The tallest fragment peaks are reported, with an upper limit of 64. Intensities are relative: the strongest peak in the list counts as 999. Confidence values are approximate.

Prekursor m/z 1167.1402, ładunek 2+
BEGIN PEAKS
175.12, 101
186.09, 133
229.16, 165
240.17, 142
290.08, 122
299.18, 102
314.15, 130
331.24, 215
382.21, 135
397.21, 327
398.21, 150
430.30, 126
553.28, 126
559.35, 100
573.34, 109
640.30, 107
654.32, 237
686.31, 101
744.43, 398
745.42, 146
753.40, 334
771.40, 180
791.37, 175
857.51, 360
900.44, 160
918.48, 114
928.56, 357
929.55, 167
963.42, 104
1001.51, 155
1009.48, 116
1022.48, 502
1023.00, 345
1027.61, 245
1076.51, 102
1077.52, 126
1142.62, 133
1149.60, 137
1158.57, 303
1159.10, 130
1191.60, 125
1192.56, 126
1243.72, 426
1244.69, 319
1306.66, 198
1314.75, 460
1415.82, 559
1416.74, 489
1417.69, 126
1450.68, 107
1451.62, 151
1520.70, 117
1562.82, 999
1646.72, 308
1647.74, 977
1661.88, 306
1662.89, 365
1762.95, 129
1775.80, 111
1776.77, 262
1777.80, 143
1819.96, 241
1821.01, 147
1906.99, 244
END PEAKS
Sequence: IGQGASGTVFTATDVALGQEVAIK
Confidence in the match: 0.99
Modified residues: none | Bonds covered: 15 of 23 | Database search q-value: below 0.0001 | Species: Homo sapiens | Stretches of unproven order: I1-A5, A12-T13, G18-Q19, A22-K24
Identified fragments: 1562.82 y15+, 1314.75 y13+, 744.43 y7+, 1662.89 y16+ iso1, 857.51 y8+, 928.56 y9+, 753.40 b9-H2O+, 1661.88 y16+, 1027.61 y10+, 1906.99 y19+, 1819.96 y18+, 654.32 b8-H2O+, 331.24 y3+, 771.40 b9+, 900.44 b10-H2O+, 1001.51 b11-H2O+, 1142.62 y11+, 1762.95 y17+, 430.30 y4+, 553.28 b7-H2O+, 1191.60 b13+, 918.48 b10+, 559.35 y5+

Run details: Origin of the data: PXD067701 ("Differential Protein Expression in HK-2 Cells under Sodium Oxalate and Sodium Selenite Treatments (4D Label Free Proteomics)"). Sampled organism(s): Homo sapiens. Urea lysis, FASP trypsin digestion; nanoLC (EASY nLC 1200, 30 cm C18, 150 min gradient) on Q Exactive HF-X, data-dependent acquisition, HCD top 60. The sample: strain: HK-2; material: cells. The protease here was trypsin. The fragments were produced by HCD.